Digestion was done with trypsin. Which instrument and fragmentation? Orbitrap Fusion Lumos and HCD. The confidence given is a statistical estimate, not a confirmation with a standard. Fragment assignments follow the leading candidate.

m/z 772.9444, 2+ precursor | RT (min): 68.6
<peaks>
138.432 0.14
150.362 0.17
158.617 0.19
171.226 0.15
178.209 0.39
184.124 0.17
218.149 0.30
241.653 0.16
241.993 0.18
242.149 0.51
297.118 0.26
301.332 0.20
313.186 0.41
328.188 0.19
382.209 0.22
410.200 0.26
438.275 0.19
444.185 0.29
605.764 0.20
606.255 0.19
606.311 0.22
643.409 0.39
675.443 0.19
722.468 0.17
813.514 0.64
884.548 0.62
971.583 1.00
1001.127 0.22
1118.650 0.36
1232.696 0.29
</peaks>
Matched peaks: 971.583 [y10]; 242.149 [b3]; 313.186 [b4]; 1118.650 [y11]; 1232.696 [y12]; 410.200 [b5-NH3]
Suggested sequence: GAIANFTAGLAQLLGK, 0.90
Monoisotopic mass: 1543.8722 Da; Precursor mass error: +1.3 ppm; Observed mass: 1543.874 Da